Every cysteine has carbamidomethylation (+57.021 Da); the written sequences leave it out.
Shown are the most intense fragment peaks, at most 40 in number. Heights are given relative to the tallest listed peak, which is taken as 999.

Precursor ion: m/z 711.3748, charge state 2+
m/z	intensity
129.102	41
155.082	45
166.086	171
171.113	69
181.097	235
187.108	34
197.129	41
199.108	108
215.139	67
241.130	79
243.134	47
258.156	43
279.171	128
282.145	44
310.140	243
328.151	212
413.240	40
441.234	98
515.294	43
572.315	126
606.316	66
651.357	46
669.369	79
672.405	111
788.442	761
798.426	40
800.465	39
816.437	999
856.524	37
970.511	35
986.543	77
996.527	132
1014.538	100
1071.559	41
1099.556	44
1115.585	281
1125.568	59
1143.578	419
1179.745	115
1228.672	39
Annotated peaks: y1 at 166.086; y2 at 279.171; y5 at 606.316; b2 at 258.156; b5 at 515.294; b6 at 572.315; b7 at 669.369; b8 at 816.437; b10 at 1014.538; b11 at 1143.578; b2-17 at 241.130; b7-18 at 651.357; b8-18 at 798.426; b10-18 at 996.527; b11-18 at 1125.568; a8 at 788.442; a10 at 986.543; a11 at 1115.585; internal GP at 155.082; internal PT-28 at 171.113; internal PT-18 at 181.097; internal PT at 199.108; internal EL-28 at 215.139; internal EL at 243.134; internal PTE-18 at 310.140; internal PTE at 328.151; internal PTEL at 441.234
Best candidate: TRVGTGPFPTELF
Confidence: confident, 99%
PTMs: none
Precursor mass error: -0.0 ppm
Cleavages seen: 8 of 12
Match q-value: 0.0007
Protein match: Adenylosuccinate synthetase (adss-1, P91134)
Position in protein: 302-314
Taxon: Caenorhabditis elegans
Observed mass: 1420.735 Da
Cleavage: one end was not made by the enzyme
Residues whose order the peaks leave open: T1-R2, V3-T5, P9-T10

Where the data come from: Species sampled: Caenorhabditis elegans. The protease used was chymotrypsin.